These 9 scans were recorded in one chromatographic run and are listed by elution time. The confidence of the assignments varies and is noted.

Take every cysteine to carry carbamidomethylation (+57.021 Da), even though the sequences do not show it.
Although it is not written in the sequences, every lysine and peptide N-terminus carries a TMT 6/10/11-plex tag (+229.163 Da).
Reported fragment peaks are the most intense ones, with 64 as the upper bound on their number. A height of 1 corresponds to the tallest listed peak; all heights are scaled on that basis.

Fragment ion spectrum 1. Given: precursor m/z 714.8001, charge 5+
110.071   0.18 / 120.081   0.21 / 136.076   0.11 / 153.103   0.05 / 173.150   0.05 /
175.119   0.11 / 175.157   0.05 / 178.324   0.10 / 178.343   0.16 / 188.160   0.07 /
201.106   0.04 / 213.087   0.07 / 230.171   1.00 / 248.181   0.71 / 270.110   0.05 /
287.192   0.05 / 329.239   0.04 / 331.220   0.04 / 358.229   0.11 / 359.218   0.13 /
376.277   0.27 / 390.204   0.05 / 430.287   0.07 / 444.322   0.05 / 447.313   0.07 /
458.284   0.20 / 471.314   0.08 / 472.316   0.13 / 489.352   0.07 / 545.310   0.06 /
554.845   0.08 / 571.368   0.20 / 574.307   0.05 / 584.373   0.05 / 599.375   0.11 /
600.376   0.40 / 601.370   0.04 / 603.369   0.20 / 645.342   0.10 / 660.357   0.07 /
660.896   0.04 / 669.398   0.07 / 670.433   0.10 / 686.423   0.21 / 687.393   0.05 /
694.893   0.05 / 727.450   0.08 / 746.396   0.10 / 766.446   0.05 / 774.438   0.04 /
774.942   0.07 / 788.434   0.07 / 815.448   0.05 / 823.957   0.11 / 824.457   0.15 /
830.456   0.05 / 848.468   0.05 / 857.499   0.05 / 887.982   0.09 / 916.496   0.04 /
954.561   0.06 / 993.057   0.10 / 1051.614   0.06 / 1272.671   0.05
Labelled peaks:
376.277 → y1+ +K
554.845 → y5++
603.369 → y6++ +P
774.438 → y9++ +PMN
331.220 → b1+ +T
574.307 → b4+ +EGG
645.342 → b5+ +A
746.396 → b6+ +T
766.446 → b11++
823.957 → b12++ +D
887.982 → b13++ +Q
815.448 → b12-NH3++
120.081 → imm(F)
136.076 → imm(Y)
230.171 → cleaved tag
774.942 → y9++ 13C
824.457 → b12++ 13C
Candidate: TEGGATLTVKDDQVFPMNPPKYDK at M+2 (0.85)
Formula: C149[13C]16H263N33[15N]4O47S
Cleavages seen: 11 of 23
From protein: Myosin-2 (MYH2, Q9UKX2)
Species: Homo sapiens

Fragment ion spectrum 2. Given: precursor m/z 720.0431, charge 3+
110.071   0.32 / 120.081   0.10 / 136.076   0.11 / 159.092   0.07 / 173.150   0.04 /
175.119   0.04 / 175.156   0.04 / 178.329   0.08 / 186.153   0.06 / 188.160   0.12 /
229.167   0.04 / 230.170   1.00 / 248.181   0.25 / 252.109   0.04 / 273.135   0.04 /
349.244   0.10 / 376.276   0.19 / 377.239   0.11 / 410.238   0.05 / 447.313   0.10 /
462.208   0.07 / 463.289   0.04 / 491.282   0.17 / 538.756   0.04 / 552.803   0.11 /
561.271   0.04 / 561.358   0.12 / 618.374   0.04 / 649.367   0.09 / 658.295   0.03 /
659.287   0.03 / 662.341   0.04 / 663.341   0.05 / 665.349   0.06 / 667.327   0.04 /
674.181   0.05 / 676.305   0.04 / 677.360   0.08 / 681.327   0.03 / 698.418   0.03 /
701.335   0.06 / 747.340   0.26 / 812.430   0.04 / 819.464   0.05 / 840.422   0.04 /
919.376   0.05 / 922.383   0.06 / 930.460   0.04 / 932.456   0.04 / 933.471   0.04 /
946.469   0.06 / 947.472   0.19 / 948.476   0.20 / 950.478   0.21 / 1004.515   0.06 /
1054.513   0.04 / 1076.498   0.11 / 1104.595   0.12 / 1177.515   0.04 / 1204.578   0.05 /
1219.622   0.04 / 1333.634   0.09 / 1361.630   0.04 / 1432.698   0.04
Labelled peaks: nothing assigned
Candidate: unknown

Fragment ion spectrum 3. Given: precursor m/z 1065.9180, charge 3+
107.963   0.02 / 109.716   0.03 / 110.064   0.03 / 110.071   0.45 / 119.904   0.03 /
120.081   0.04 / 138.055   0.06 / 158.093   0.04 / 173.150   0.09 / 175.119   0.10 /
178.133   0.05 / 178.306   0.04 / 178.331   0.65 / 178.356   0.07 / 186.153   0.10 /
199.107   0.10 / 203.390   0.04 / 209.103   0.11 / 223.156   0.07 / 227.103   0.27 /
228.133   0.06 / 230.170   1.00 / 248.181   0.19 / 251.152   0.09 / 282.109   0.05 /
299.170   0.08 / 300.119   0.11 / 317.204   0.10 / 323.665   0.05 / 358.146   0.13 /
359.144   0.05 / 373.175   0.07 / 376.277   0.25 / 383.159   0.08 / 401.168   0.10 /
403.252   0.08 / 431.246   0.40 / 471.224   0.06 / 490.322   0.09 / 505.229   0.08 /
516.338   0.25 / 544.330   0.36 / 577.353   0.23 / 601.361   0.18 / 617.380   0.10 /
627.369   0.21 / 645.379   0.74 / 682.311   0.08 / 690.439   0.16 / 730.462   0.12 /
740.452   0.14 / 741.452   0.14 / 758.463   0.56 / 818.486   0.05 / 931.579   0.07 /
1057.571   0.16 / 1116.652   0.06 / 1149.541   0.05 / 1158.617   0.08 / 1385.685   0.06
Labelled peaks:
376.277 → y1+ +K
490.322 → y2+ +N
577.353 → y3+ +S
690.439 → y4+ +I
818.486 → y5+ +Q
931.579 → y6+ +L
1116.652 → y8+ +NA
317.204 → b1+ +S
431.246 → b2+ +N
544.330 → b3+ +I
645.379 → b4+ +T
758.463 → b5+ +I
1057.571 → b8+ +PSD
1158.617 → b9+ +T
627.369 → b4-H2O+
740.452 → b5-H2O+
403.252 → a2+
516.338 → a3+
617.380 → a4+
199.107 → int TP
209.103 → int AH
223.156 → int HI-CO
227.103 → int PE
228.133 → int NI
251.152 → int HI
282.109 → int PSD-H2O
299.170 → int INA
300.119 → int PSD
358.146 → int PEM
401.168 → int PSDT
110.071 → imm(H)
230.170 → cleaved tag
741.452 → b5-H2O+ 13C
Candidate: SNITIPSDTPEMLQAHINALQISNK at M+2 (0.98)
Formula: C133[13C]8H235N35[15N]2O44S
Cleavages seen: 14 of 24
From protein: Nebulin (NEB, P20929)
Species: Homo sapiens

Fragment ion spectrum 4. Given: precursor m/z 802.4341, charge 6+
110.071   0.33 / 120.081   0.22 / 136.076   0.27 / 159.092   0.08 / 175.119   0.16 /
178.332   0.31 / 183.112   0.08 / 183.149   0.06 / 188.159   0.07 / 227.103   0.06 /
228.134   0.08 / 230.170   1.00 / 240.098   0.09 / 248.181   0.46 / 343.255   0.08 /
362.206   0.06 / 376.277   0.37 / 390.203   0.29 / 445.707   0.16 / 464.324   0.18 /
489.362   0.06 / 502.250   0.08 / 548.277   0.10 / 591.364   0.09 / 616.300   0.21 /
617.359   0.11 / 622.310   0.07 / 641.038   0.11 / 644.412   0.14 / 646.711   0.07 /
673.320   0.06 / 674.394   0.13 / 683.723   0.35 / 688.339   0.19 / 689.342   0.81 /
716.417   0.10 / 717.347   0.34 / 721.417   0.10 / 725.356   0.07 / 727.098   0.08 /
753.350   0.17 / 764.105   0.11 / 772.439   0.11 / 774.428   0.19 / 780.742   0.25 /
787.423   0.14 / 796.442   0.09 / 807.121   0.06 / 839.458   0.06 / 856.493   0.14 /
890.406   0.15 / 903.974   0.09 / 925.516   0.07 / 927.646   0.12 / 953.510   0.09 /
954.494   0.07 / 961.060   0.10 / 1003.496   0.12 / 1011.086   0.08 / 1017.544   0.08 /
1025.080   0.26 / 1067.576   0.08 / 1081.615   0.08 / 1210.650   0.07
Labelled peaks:
175.119 → y1+ +R
644.412 → y6+
856.493 → y8+ +PD
716.417 → y11++ +MSK
839.458 → y13++ +MD
903.974 → y14++ +E
953.510 → y15++ +V
1017.544 → y16++ +Q
1067.576 → y26+++
925.516 → b11++
617.359 → b11+++
961.060 → b12++ +A
641.038 → b12+++
1025.080 → b13++ +Q
683.723 → b13+++
1081.615 → b14++ +L
721.417 → b14+++
1210.650 → b16++ +Q[Deamidated]E
796.442 → b9-NH3++
110.071 → imm(H)
230.170 → cleaved tag
Candidate: KVHEEEIRELQAQLQ[Deamidated]EQQVQVEMDMSKPDLTAALR at M+1 (0.25) / KVHEEEIRELQAQLQEQQVQVEMDMSKPDLTAALR at M+2 (0.20) / KVHEEEIRELQAQLQEQQVQ[Deamidated]VEMDMSKPDLTAALR at M+1 (0.15) / KVHEEEIRELQAQLQEQ[Deamidated]QVQVEMDMSKPDLTAALR at M+1 (0.15)
Either deamidation, or the instrument picked a heavier isotope.

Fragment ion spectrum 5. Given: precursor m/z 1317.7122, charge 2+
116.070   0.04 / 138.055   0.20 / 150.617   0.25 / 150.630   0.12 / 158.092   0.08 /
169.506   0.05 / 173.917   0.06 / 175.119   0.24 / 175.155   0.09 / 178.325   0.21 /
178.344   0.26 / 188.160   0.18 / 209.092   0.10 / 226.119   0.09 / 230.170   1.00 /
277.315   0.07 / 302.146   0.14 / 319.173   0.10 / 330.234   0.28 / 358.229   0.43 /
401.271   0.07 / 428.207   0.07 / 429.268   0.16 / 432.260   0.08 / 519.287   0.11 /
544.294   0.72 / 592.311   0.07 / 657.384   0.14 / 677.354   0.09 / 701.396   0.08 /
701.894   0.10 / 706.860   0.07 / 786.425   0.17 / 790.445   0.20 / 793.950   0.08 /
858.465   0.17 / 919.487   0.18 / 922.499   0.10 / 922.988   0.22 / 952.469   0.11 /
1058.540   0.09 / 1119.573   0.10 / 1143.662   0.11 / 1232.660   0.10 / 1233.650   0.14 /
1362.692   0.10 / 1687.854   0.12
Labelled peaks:
175.119 → y1+ +R
319.173 → y3+ +SG
432.260 → y4+ +L
519.287 → y5+ +S
677.354 → y7+ +AS
790.445 → y8+ +L
919.487 → y9+ +E
1119.573 → y11+ +AE
1232.660 → y12+ +L
358.229 → b1+ +Q
429.268 → b2+ +A
544.294 → b3+ +D
657.384 → b4+ +L
786.425 → b5+ +E
1143.662 → b6+ +K
922.499 → b12++
158.092 → y1-NH3+
302.146 → y3-NH3+
330.234 → a1+
401.271 → a2+
230.170 → cleaved tag
Candidate: QADLEKEELAEELASSLSGR at M+1 (0.99)
Formula: C106[13C]8H191N27[15N]2O41
Cleavages seen: 15 of 19
From protein: Myosin-11 (MYH11, P35749)
Species: Homo sapiens

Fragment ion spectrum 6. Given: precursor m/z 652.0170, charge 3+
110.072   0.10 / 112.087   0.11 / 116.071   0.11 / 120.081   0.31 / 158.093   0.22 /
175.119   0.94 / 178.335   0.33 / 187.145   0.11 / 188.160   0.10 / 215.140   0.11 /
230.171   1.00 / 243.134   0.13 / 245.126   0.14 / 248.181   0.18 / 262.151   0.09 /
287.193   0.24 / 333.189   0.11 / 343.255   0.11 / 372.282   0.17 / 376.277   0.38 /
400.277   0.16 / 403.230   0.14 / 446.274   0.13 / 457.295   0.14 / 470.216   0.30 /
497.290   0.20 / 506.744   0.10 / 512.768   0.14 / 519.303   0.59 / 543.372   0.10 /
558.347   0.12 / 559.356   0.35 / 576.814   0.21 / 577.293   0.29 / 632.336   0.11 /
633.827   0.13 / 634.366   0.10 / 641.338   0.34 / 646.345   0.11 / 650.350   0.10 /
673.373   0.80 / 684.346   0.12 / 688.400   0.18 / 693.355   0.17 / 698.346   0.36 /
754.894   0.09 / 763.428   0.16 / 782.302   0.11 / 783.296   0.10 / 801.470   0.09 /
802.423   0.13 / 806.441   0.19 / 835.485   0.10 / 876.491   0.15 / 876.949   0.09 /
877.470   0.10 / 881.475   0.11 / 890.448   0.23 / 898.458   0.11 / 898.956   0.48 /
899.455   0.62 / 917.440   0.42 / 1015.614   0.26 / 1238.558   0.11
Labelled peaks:
175.119 → y1+ +R
262.151 → y2+ +S
333.189 → y3+ +A
446.274 → y4+ +L
559.356 → y5+ +I
688.400 → y6+ +E
1015.614 → y9+ +TLI
576.814 → y10++ +D[Cation:Na]
641.338 → y11++ +E
287.193 → b1+ +G
400.277 → b2+ +L
457.295 → b3+ +G
558.347 → b4+ +T
673.373 → b5+ +D
802.423 → b6+ +E
158.093 → y1-NH3+
245.126 → y2-NH3+
632.336 → y11-H2O++
372.282 → a2+
646.345 → prec-NH3+++
112.087 → imm(R-NH3)
230.171 → cleaved tag
Candidate: GLGTDEDTLIEILASR and a sodium ion in place of a proton (+21.982 Da), position not fixed by the fragments (0.90)
From protein: Annexin A1 (ANXA1, P04083)
Species: Homo sapiens

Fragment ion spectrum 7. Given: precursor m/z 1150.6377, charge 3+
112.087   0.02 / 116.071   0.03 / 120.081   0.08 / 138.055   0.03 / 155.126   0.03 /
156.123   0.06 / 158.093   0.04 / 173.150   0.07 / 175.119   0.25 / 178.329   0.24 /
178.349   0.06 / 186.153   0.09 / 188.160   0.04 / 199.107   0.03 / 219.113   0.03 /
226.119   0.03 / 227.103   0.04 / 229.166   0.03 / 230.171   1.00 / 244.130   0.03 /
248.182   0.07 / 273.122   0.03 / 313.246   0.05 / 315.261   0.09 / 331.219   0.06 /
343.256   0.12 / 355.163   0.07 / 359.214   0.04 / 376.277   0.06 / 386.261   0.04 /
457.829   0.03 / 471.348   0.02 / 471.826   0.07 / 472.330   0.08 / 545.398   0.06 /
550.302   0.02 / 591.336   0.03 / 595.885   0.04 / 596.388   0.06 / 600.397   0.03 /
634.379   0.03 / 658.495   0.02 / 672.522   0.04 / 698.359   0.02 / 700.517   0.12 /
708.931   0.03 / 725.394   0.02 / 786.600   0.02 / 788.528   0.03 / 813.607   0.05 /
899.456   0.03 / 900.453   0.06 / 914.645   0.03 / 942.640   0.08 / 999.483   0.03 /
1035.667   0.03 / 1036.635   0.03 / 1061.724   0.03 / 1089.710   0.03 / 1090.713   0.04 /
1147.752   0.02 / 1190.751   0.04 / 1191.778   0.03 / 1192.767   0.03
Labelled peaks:
175.119 → y1+ +R
219.113 → y3++ +FD
550.302 → y4+ +L
899.456 → y7+ +AFM
343.256 → b1+ +I
700.517 → b2+ +K
813.607 → b3+ +I
942.640 → b4+ +E
471.826 → b4++
1089.710 → b5+ +F
1190.751 → b6+ +T
595.885 → b6++
708.931 → b8++ +PE
158.093 → y1-NH3+
273.122 → y2-NH3+
315.261 → a1+
672.522 → a2+
914.645 → a4+
1061.724 → a5+
355.163 → int PEQ
600.397 → int KIE
634.379 → int EFK
112.087 → imm(R-NH3)
120.081 → imm(F)
230.171 → cleaved tag
472.330 → b4++ 13C
596.388 → b6++ 13C
900.453 → y7+ 13C
1090.713 → b5+ 13C
Candidate: IKIEFTPEQIEEFKEAFMLFDR at M+2 (0.98)
Formula: C153[13C]12H254N31[15N]3O43S
Cleavages seen: 11 of 21
From protein: Myosin light chain 3 (MYL3, P08590)
Species: Homo sapiens

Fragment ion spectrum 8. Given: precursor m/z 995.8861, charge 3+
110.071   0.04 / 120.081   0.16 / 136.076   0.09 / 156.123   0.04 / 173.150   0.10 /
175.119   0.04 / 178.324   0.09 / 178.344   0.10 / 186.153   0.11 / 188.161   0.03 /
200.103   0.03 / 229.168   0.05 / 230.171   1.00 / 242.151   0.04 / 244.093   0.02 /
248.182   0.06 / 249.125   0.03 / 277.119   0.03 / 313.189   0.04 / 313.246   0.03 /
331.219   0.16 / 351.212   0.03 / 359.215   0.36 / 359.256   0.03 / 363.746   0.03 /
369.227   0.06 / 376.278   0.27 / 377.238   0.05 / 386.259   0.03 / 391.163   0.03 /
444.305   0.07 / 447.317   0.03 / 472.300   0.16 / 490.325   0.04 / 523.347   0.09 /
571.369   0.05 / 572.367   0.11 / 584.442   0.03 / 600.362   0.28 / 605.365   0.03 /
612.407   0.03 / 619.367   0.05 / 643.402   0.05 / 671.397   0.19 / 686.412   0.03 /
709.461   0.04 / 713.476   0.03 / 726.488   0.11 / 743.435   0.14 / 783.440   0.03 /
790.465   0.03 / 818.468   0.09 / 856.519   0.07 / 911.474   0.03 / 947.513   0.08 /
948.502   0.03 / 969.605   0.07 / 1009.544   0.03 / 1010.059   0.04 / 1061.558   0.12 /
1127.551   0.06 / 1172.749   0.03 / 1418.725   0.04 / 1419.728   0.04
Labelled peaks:
376.278 → y1+ +K
726.488 → y4+ +PPR
363.746 → y4++
377.238 → b1+ +F
490.325 → b2+ +L
619.367 → b3+ +E
911.474 → b5+ +YE
1127.551 → b7+ +TD
612.407 → y3-NH3+
709.461 → y4-NH3+
120.081 → imm(F)
136.076 → imm(Y)
230.171 → cleaved tag
Candidate: FLEYETDLTFVGVVGMLDPPRK at M+1 (0.80)

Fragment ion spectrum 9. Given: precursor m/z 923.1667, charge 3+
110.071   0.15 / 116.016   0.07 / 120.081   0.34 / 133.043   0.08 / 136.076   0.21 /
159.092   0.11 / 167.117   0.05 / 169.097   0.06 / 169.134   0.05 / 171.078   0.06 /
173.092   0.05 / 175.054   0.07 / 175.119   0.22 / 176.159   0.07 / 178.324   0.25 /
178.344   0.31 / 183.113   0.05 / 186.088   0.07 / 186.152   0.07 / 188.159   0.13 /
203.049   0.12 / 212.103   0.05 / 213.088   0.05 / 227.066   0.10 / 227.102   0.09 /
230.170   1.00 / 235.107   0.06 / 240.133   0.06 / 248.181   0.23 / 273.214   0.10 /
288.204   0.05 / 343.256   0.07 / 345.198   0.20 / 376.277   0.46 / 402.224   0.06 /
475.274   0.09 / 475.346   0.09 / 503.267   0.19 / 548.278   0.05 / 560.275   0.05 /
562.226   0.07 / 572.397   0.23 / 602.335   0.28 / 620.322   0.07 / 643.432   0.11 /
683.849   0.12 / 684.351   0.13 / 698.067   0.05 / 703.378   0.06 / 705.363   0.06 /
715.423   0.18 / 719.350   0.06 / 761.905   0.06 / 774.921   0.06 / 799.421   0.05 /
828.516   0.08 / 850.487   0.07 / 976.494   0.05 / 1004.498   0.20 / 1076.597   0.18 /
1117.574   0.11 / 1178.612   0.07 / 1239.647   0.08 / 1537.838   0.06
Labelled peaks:
376.277 → y1+ +K
475.346 → y2+ +V
572.397 → y3+ +P
643.432 → y4+ +A
828.516 → y6+ +GQ
1076.597 → y8+ +PE[Cation:Na]
1239.647 → y9+ +Y
620.322 → y9++
1537.838 → y12+ +NAL
345.198 → b1+ +D
402.224 → b2+ +G
503.267 → b3+ +T
602.335 → b4+ +V
715.423 → b5+ +L
1004.498 → b7+ +CE
1117.574 → b8+ +L
703.378 → y11-H2O++
475.274 → a3+
976.494 → a7+
133.043 → imm(C(cam))
136.076 → imm(Y)
230.170 → cleaved tag
Candidate: DGTVLCELINALYPEGQAPVK with a sodium ion in place of a proton (+21.982 Da); the site is not settled (0.90)
From protein: Transgelin-2 (TAGLN2, P37802)
Species: Homo sapiens

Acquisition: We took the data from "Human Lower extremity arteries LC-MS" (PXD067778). Taxon: Homo sapiens. Digestion: trypsin. Setup: TripleTOF 5600, HCD.